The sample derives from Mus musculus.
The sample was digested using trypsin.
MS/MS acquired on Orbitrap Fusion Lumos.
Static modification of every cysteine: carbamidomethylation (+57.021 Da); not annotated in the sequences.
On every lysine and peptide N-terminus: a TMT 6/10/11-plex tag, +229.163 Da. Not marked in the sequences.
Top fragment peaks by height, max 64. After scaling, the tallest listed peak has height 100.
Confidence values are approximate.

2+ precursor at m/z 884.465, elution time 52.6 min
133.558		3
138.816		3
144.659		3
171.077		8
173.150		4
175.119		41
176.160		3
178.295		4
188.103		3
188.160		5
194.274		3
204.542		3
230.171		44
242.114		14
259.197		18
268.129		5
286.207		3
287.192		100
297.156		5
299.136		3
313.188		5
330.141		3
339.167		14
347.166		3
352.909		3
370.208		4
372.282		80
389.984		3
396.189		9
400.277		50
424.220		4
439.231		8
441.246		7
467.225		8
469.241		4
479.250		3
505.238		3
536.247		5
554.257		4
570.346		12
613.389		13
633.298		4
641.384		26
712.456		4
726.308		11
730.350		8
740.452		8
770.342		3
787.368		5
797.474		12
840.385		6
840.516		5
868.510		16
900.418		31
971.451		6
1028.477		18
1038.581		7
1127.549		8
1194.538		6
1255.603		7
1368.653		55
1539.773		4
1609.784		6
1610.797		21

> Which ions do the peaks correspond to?
171.077: int(P(ox)G)
175.119: y1
230.171: cleaved tag
242.114: int(P(ox)GA)
259.197: a1
268.129: int(P(ox)GP)
287.192: b1
297.156: int(PAGA)
299.136: int(GAP(ox)G)
330.141: y3-NH3
339.167: int(AP(ox)GP)
347.166: y3
372.282: a2
396.189: int(P(ox)GPAG)
400.277: b2
467.225: int(P(ox)GPAGA)
469.241: int(P(ox)GAVGA)
505.238: y5
570.346: b4
613.389: a5
633.298: y7
641.384: b5
712.456: a6
730.350: y8
740.452: b6
770.342: y9-NH3
787.368: y9
797.474: b7
840.516: a8
868.510: b8
900.418: y10
971.451: y11
1028.477: y12
1038.581: b10
1127.549: y13
1255.603: y15
1368.653: y16

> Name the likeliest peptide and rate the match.
GIP(ox)GAVGAP(ox)GPAGASGDR
Est. probability: 90%